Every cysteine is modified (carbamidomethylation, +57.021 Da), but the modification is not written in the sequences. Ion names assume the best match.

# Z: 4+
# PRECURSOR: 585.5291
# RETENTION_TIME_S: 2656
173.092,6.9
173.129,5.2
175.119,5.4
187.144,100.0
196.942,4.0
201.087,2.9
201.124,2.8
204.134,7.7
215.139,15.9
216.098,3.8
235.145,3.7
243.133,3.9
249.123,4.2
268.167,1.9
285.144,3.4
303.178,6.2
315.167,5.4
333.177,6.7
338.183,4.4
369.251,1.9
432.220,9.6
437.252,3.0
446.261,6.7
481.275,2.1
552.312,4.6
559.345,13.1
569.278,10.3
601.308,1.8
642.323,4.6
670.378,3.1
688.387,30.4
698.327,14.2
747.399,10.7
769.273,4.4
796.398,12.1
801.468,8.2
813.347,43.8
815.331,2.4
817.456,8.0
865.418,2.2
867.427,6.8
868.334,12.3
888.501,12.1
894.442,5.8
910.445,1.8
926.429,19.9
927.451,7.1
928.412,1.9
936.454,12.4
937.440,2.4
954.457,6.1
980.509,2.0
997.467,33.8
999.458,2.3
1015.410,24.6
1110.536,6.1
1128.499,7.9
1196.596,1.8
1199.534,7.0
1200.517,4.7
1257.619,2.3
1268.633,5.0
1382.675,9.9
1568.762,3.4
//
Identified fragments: y(1) +R (175.119); y(3) +GA (303.178); y(4) +E (432.220); y(5) +H (569.278); y(5)(2+) (285.144); y(6) +E (698.327); y(7) +D (813.347); y(8) +I (926.429); y(9) +A (997.467); y(11) +FI (1257.619); b(2) +TI (215.139); b(3)-18 (268.167); a(2) (187.144); int AE-28 (173.092); int AE (201.087)
Top candidate: TIAESNDHDVFIAIDEHEGAR [99%]
Theoretical neutral mass: 2338.0826 Da; Backbone bonds with an ion: 10 of 20; Taxon: Sordaria macrospora; Order not shown by the fragments: T1-I2, A3-V10, F11-I12, G19-A20

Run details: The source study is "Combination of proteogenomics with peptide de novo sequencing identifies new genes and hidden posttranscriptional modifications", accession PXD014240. The analysed material came from Sordaria macrospora. Sample conditions: strain: R19027 (wild type); genotype: wild type; genome: PRJNA391581; material: mycelium; time: 7 days; medium: BMM liquid medium; method: trypsin digestion, pH 8. Protease used: trypsin.